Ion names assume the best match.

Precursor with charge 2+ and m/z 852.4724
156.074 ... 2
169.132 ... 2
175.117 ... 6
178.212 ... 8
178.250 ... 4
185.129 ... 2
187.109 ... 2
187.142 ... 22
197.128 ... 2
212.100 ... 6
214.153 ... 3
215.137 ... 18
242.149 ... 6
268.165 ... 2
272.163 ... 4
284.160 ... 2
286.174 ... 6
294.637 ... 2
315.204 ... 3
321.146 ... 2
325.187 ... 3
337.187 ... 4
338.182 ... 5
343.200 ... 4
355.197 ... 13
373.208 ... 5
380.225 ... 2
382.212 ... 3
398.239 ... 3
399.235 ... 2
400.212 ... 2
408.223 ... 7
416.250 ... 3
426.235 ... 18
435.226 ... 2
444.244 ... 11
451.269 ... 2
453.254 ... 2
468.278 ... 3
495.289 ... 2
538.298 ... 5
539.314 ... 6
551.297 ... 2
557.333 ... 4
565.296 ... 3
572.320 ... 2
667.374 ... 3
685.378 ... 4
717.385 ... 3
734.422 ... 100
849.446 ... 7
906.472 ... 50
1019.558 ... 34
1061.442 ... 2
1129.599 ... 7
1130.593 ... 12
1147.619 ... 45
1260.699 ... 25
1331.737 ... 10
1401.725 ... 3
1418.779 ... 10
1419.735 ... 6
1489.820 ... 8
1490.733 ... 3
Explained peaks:
  175.117 y1 +R
  338.182 y2 +Y
  451.269 y3 +I
  538.298 y4 +S
  734.422 y6 +PV
  849.446 y7 +D
  906.472 y8 +G
  1019.558 y9 +I
  1147.619 y10 +Q
  1260.699 y11 +I
  1331.737 y12 +A
  1418.779 y13 +S
  1489.820 y14 +A
  215.137 b2 +TL
  286.174 b3 +A
  373.208 b4 +S
  444.244 b5 +A
  557.333 b6 +I
  685.378 b7 +Q
  717.385 y6-NH3
  1129.599 y10-H2O
  1130.593 y10-NH3
  565.296 y10-H2O(2+)
  1401.725 y13-NH3
  197.128 b2-H2O
  268.165 b3-H2O
  355.197 b4-H2O
  426.235 b5-H2O
  539.314 b6-H2O
  667.374 b7-H2O
  187.142 a2
  416.250 a5
  185.129 LA internal
  187.109 VS internal
  242.149 IQ internal
  272.163 LAS internal
  284.160 PVS internal
  343.200 LASA internal
Best hit: TLASAIQIGDPVSIYR
Confidence: high
PTMs: none
Formula: C76H126N20O24
Calculated monoisotopic mass: 1702.9254 Da
Matched intensity: 86%
Bonds covered: 13 of 15
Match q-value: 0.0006
From protein: Uncharacterized protein (I4F81_009152, A0ACC3C9I3)
Order not fixed by the main ion series: T1-L2, P11-V12

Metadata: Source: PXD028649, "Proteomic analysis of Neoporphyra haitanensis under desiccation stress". The biological source of the sample is Pyropia haitanensis. Freeze-dried thalli lysed in SDT buffer, acetone-precipitated, trypsin-digested, desalted; peptides fractionated and analysed by nano-LC (Easy-nLC 1200, PepMap C18) MS/MS on an Orbitrap Fusion Lumos; label-free quantification. The protease here was trypsin. MS2 spectra: HCD, acquired on Orbitrap Fusion Lumos.